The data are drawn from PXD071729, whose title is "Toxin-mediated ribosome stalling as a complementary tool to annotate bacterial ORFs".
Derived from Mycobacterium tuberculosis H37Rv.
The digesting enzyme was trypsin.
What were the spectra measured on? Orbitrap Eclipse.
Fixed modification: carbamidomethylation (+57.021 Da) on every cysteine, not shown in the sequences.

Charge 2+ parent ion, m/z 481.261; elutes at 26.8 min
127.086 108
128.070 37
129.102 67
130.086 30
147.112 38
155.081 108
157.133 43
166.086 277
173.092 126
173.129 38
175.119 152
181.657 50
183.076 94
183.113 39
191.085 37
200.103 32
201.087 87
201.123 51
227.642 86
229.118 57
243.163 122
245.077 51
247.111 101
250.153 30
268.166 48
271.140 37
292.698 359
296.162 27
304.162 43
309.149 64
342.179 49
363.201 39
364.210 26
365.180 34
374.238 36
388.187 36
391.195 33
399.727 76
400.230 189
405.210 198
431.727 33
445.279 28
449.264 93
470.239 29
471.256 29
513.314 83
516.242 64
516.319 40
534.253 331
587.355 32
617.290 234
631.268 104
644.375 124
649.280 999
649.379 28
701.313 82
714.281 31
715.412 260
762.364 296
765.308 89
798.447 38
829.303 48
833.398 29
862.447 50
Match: VM[Oxidation]AGAAAQVK [0.90]
Modifications: oxidation on M2; Calculated monoisotopic mass: 960.5063 Da; Matched intensity: 17%; Bonds covered: 8 of 9; Protein match: Putative succinate-semialdehyde dehydrogenase [NADP(+)] 2 (aldC, O33340); Position in protein: 215-224; Precursor neutral mass: 960.507 Da
Identified fragments:
127.086 108 ?
128.070 37 ?
129.102 67 y1-H2O
130.086 30 y1-NH3
147.112 38 y1
155.081 108 ?
157.133 43 ?
166.086 277 ?
173.092 126 ?
173.129 38 ?
175.119 152 ?
181.657 50 ?
183.076 94 ?
183.113 39 b2-CH4SO
191.085 37 ?
200.103 32 ?
201.087 87 ?
201.123 51 ?
227.642 86 ?
229.118 57 ?
243.163 122 ?
245.077 51 ?
247.111 101 b2
250.153 30 ?
268.166 48 ?
271.140 37 ?
292.698 359 ?
296.162 27 ?
304.162 43 ?
309.149 64 ?
342.179 49 ?
363.201 39 ?
364.210 26 ?
365.180 34 ?
374.238 36 y3
388.187 36 ?
391.195 33 ?
399.727 76 y9-CH4SO(2+)
400.230 189 ?
405.210 198 ?
431.727 33 y9(2+)
445.279 28 y4
449.264 93 p-CH4SO(2+)
470.239 29 ?
471.256 29 ?
513.314 83 ?
516.242 64 ?
516.319 40 y5
534.253 331 ?
587.355 32 y6
617.290 234 ?
631.268 104 ?
644.375 124 y7
649.280 999 ?
649.379 28 ?
701.313 82 ?
714.281 31 ?
715.412 260 y8
762.364 296 ?
765.308 89 ?
798.447 38 y9-CH4SO
829.303 48 ?
833.398 29 ?
862.447 50 y9
Apparently also in the isolation window: EAIDETER, 2+, precursor 481.73. Ions: 175.119 (y1), 201.087 (b2), 304.162 (y2), 405.210 (y3), 534.253 (y4), 649.280 (y5), 762.364 (y6), 833.398 (y7)